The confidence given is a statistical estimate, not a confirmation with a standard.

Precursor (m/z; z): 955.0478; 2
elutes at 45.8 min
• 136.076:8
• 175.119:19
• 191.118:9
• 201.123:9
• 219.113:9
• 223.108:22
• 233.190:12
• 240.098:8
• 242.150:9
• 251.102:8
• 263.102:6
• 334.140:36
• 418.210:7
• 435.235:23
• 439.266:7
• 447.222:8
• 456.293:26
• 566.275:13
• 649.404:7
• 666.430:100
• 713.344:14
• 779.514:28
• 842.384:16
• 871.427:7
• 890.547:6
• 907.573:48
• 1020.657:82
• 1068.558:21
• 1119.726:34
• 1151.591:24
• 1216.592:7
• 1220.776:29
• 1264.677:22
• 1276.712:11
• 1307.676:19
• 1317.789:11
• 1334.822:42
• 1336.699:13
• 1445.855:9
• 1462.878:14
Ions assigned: y1 175.119, a2 191.118, int(TV) 201.123, b2 219.113, int(LQ) 242.150, int(FD) 263.102, b3 334.140, y4-17 439.266, b4 447.222, y4 456.293, y6-17 649.404, y6 666.430, y7 779.514, b8-18 871.427, y8-17 890.547, y8 907.573, y9 1020.657, y10 1119.726, y11 1220.776, y12-17 1317.789, y12 1334.822, y13-17 1445.855, y13 1462.878
Leading candidate: AFDLQNTVIQIPLPALR, 99%
Mods: none
Formula: C88H145N23O24
Precursor error: -1.2 ppm
Explained intensity: 69%
Precursor neutral mass: 1908.081 Da
Stretches of unproven order: A1-F2, P12-L13, P14-L16
Another precursor seems to contribute: SYEQALM[+15.9949]ILEFMPYR, charge 2, m/z 953.96; its peaks: b2 251.102, y3 435.235, y4 566.275, y5 713.344, y6 842.384, y8 1068.558

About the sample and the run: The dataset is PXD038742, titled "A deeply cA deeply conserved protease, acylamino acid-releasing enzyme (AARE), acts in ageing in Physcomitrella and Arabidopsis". Sample conditions: organism: Physcomitrella patens. Peptides were produced with trypsin as the protease. Instrument | Q Exactive.